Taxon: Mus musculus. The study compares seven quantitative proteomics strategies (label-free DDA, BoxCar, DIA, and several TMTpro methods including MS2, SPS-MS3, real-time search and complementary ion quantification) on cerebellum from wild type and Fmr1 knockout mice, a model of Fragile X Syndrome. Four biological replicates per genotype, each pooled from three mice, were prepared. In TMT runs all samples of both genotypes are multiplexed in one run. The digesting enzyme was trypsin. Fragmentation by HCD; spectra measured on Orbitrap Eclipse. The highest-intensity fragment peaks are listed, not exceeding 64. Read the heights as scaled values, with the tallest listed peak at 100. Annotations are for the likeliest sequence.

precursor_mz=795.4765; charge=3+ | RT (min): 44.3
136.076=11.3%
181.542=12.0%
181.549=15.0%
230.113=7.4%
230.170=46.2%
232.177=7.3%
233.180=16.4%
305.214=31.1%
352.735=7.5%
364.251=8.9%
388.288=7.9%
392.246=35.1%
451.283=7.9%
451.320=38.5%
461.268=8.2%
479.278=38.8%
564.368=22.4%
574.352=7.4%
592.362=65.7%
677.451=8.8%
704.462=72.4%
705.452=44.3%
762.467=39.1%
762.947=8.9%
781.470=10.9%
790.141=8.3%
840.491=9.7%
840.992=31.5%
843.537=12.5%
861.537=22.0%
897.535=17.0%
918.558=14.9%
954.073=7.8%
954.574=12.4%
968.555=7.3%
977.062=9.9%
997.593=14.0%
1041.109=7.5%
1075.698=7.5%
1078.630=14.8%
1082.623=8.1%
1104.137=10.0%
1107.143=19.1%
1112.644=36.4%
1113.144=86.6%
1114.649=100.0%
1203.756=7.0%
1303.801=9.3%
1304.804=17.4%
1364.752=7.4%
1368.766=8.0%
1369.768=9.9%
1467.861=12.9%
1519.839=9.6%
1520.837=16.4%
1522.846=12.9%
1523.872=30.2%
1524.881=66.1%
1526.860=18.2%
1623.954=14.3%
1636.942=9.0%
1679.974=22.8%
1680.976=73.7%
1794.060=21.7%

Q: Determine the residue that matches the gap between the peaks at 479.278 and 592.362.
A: The gap comes to 113.084. The residue that fits is leucine or isoleucine (L/I), residue mass 113.084.

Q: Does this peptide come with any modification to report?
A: Yes. Modification list: a TMTpro tag on the N-terminus and a TMTpro tag on K17.

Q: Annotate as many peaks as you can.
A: 451.320 (y1 +K(tmtpro)); 704.462 (y4 +PGV); 352.735 (y4^2); 1303.801 (y9); 1679.974 (y13); 840.491 (y13^2); 392.246 (b1 +(tmtpro)-S); 479.278 (b2 +S); 592.362 (b3 +L); 705.452 (b4 +I); 762.467 (b5 +G); 861.537 (b6 +V); 918.558 (b7 +G); 461.268 (b2-H2O); 574.352 (b3-H2O); 364.251 (a1); 451.283 (a2); 564.368 (a3); 677.451 (a4); 230.113 (TQ internal); 136.076 (imm. Y); 305.214 (tag ion)

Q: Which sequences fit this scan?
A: (tmtpro)-SSLIGVGYTQTLRPGVK(tmtpro) (0.99)

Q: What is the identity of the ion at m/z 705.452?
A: What appears at m/z 705.452 is b4, namely the first 4 residues (SSLI), charge 1+.

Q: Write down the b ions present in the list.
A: b1, b2, b3, b4, b5, b6 and b7.

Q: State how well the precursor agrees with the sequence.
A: m/z (calc) = 795.4768; error = -0.3 ppm.